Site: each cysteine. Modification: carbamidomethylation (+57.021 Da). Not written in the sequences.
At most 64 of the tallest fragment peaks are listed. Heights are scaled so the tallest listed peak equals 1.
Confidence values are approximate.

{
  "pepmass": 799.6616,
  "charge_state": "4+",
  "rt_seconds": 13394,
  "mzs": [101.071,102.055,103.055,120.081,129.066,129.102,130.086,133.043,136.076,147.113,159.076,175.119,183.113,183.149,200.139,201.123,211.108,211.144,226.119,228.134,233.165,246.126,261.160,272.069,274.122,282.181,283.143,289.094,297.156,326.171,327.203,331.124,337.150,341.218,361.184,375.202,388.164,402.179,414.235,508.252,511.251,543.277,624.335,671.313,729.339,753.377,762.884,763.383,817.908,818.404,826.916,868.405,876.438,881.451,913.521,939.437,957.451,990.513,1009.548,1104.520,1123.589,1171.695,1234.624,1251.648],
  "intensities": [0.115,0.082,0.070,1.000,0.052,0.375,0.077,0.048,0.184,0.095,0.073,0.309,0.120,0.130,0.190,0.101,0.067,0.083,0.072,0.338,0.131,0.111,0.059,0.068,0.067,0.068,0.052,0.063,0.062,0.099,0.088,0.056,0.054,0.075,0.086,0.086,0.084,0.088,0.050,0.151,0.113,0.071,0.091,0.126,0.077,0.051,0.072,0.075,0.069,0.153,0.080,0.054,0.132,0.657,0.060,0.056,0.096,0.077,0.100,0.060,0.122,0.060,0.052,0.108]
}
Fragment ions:
- y1, 175.119
- y3, 361.184
- y4, 508.252
- y5, 671.313
- y7, 881.451
- y8, 1009.548
- y9, 1123.589
- y9^3, 375.202
- y10, 1251.648
- y12^2, 762.884
- y13^2, 826.916
- b4, 414.235
- b9, 957.451
- b10, 1104.520
- y10-NH3, 1234.624
- y13-H2O^2, 817.908
- y13-NH3^2, 818.404
- b2-H2O, 211.108
- b5-H2O, 511.251
- b6-H2O, 624.335
- b7-H2O, 753.377
- b8-H2O, 868.405
- b9-H2O, 939.437
- a1, 102.055
- a2, 201.123
- internal PL-CO, 183.149
- internal LN-CO, 200.139
- internal PL, 211.144
- internal LN, 228.134
- internal FL-CO, 233.165
- internal CI-CO, 246.126
- internal FL, 261.160
- internal CI, 274.122
- internal QC, 289.094
- internal NLV, 327.203
- internal LNL, 341.218
- internal VQC, 388.164
- internal QCI, 402.179
- Q immonium, 101.071
- F immonium, 120.081
- C(cam) immonium, 133.043
- Y immonium, 136.076
- y12^2 M+1, 763.383
Potential peptides: {"EVKGDLEN[+0.9840]AFLNLVQCIQNKPLYFADR": "98%"}
PTMs: deamidation on N8
Calculated monoisotopic mass: 3194.6070 Da
Bond coverage: 13 of 26
Taxon: Homo sapiens
Residues whose order the peaks leave open: E1-G4, D5-A9, L11-V14, C16-I17, P21-L22, A25-D26

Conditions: The sample was taken from Homo sapiens. Systematic proteome study of the inflammatory response of primary human endothelial cells and fibroblasts stimulated with interleukin 1-beta, with cells fractionated into secreted, cytoplasmic and nuclear proteins. This dataset holds the cytoplasmic fraction of stimulated umbilical vein endothelial cells only; unstimulated controls are in a separate dataset. Sample details: strain: HUVEC (primary human umbilical vein endothelial cells); material: endothelial cells; treatment: interleukin 1-beta; extract: cytoplasmic fraction; method: Q Exactive, data-dependent acquisition, label-free. The proteins were cleaved with trypsin. The fragments were produced by HCD.